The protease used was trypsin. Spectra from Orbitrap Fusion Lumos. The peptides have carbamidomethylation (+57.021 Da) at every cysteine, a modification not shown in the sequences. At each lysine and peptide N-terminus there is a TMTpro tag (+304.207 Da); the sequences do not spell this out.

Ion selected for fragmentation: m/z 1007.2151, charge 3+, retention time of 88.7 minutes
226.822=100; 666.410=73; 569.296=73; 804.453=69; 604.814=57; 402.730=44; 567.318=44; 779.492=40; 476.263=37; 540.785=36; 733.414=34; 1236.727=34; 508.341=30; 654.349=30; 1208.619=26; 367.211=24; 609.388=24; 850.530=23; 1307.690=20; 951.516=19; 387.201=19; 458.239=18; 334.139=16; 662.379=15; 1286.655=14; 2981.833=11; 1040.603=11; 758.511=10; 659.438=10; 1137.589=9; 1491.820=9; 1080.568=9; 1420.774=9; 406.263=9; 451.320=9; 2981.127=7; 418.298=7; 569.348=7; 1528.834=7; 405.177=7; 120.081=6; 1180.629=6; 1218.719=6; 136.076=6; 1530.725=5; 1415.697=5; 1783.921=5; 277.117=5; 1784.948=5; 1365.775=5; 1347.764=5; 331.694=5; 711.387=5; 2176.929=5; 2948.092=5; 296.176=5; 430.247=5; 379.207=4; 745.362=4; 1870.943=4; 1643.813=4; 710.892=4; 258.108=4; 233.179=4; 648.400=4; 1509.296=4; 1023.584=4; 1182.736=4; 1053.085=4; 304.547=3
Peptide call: TQGAAAFEGAVIAYEPVW[+3.9949]AIGTGK (confidence 0.90)
PTMs: oxidation to kynurenine on W18 | Intensity explained: 50% | Bond coverage: 20 of 23 | Measured neutral mass: 3018.623 Da | Order not fixed by the main ion series: Q2-A4, P16-V17
Marked peaks: y1 = 451.320, y2 = 508.341, y3 = 609.388, y4 = 666.410, y5 = 779.492, y6 = 850.530, y7 = 1040.603, y9 = 1236.727, y10 = 1365.775, y11 = 1528.834, b1 = 406.263, b4 = 662.379, b5 = 733.414, b6 = 804.453, b7 = 951.516, b8 = 1080.568, b9 = 1137.589, b10 = 1208.619, b11 = 1307.690, b12 = 1420.774, b13 = 1491.820, b15 = 1783.921, y4-H2O = 648.400, y7-NH3 = 1023.584, y9-H2O = 1218.719, y10-H2O = 1347.764, a10 = 1180.629, internal EGA = 258.108, internal FE = 277.117, internal FEG = 334.139, internal PVW[+3.9949] = 387.201, internal AFEG = 405.177, internal PVW[+3.9949]A = 458.239, Imm-F = 120.081, Imm-Y = 136.076